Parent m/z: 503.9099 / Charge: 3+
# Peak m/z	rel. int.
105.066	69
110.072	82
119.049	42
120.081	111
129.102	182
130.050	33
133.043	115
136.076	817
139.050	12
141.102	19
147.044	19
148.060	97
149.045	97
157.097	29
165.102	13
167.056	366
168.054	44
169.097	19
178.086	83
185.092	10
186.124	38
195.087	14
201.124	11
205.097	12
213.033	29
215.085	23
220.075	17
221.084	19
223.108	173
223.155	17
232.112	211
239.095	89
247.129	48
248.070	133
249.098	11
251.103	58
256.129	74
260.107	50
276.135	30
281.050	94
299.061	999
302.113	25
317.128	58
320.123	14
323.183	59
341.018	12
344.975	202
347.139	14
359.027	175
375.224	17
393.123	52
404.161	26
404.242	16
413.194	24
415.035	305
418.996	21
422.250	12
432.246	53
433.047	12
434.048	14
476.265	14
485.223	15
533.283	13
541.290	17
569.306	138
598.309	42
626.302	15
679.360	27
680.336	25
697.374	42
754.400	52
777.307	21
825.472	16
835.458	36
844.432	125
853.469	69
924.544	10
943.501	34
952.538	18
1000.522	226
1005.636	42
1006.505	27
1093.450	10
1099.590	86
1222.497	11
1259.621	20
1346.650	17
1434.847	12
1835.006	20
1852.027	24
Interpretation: YSC[+57.0215]VGVFQHGKVE - 99%
Formula: C67H100N18O20S
Calculated mass: 1508.7082 Da
Precursor mass error: -0.2 ppm
Intensity explained: 38%
Observed mass: 1508.708 Da
Specificity: one end was not made by the enzyme
Explained peaks:
- 148.060: y1
- 247.129: y2
- 375.224: y3
- 432.246: y4
- 569.306: y5
- 844.432: y7
- 943.501: y8
- 1000.522: y9
- 1099.590: y10
- 1259.621: y11
- 1346.650: y12
- 251.103: b2
- 130.050: y1-H2O
- 679.360: y6-H2O
- 680.336: y6-NH3
- 541.290: y10-H2O^2+
- 393.123: b3-H2O
- 223.108: a2
- 317.128: internal C[+57.0215]VG
- 323.183: internal HGK
- 347.139: internal SC[+57.0215]V
- 404.161: internal SC[+57.0215]VG
- 413.194: internal FQH
- 422.250: internal HGKV
- 110.072: imm H
- 120.081: imm F
- 133.043: imm C(cam)
- 136.076: imm Y

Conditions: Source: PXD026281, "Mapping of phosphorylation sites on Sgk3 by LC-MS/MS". Material from Homo sapiens was analysed. The study maps phosphorylation sites on recombinant human Sgk3 kinase purified from two expression hosts, insect Sf9 cells and human HEK 293T cells, to check stimulation loop, turn motif and hydrophobic motif phosphorylation. Each purified protein was digested with GluC and analysed by LC-MS/MS. Sample conditions: strain: HEK 293T cells (expression host); material: purified recombinant Sgk3 protein; extract: GluC digest. Digest: Glu-C. The instrument in this experiment was Q Exactive. Fragment peaks have been charge-reduced to 1+ wherever their charge could be determined.